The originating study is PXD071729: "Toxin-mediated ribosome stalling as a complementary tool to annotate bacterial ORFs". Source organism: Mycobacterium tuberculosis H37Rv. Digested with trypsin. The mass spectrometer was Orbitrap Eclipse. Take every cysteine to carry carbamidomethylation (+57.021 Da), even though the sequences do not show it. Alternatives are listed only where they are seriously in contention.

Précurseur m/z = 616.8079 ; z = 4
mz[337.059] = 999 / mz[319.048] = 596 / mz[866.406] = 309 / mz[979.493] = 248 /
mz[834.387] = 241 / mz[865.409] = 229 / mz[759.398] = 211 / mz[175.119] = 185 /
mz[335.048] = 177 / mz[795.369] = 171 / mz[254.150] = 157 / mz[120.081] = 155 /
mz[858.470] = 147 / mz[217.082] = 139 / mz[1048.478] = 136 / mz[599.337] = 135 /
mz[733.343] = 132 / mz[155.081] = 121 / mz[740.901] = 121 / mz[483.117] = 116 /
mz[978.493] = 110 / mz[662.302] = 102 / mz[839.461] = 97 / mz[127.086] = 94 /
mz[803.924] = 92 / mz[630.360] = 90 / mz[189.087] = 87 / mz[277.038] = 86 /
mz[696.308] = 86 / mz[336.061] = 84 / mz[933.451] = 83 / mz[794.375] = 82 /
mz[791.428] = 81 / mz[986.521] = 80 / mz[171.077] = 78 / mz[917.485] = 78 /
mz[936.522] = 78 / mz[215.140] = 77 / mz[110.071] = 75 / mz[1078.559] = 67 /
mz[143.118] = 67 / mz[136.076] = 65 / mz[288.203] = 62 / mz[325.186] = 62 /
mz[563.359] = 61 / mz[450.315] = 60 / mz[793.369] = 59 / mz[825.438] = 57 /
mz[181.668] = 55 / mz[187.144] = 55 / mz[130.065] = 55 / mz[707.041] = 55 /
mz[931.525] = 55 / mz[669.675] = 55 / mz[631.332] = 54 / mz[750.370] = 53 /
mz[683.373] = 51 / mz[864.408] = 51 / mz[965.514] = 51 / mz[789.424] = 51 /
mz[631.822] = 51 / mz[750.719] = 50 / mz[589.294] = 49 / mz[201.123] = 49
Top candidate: TDELDATHTPIFHQVEGLAVDR - 90%
Mass error: -0.2 ppm
Matched intensity: 21%
Backbone bonds with an ion: 9 of 21
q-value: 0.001
Protein: Phenylalanine--tRNA ligase alpha subunit (pheS, P9WFU3)
Precursor neutral mass: 2463.202 Da
Order not shown by the fragments: T1-D2, L4-H8, P10-H13, G17-D21
Peak assignments: y1 175.119 | y6 630.360 | y7 759.398 | y8 858.470 | y9 986.521 | y13(2+) 740.901 | y14(2+) 791.428 | y19(3+) 707.041 | b2 217.082 | y12-H2O(2+) 683.373 | b14-NH3(2+) 795.369 | a2 189.087 | immonium H 110.071 | immonium F 120.081